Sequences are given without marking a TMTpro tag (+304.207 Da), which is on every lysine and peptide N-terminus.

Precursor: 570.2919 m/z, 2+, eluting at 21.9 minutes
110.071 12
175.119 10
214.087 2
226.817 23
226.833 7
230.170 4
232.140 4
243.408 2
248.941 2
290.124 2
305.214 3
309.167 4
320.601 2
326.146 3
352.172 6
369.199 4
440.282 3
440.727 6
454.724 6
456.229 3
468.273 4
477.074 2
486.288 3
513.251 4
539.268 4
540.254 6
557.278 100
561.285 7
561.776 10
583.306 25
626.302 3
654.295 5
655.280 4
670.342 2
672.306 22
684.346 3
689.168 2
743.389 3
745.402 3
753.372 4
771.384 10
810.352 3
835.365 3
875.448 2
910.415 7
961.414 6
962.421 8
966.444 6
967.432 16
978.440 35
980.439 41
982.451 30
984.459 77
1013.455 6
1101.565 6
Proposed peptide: YDTSHGR - likely, 80%; else YDSTHGR - unlikely, 15%
The fragments do not clearly separate these candidates.
Annotation, taking the likeliest candidate: 175.119 is y1, 232.140 is y2, 369.199 is y3, 456.229 is y4, 557.278 is y5, 672.306 is y6, 468.273 is b1, 583.306 is b2, 684.346 is b3, 771.384 is b4, 454.724 is b5²⁺, 352.172 is y3-NH3, 539.268 is y5-H2O, 540.254 is y5-NH3, 654.295 is y6-H2O, 655.280 is y6-NH3, 753.372 is b4-H2O, 440.282 is a1, 743.389 is a4, 561.285 is prec-H2O²⁺, 561.776 is prec-NH3²⁺, 326.146 is internal TSH, 110.071 is immonium H, 305.214 is whole tag

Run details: The sample was digested using trypsin. The experiment used Orbitrap Fusion Lumos as its mass spectrometer.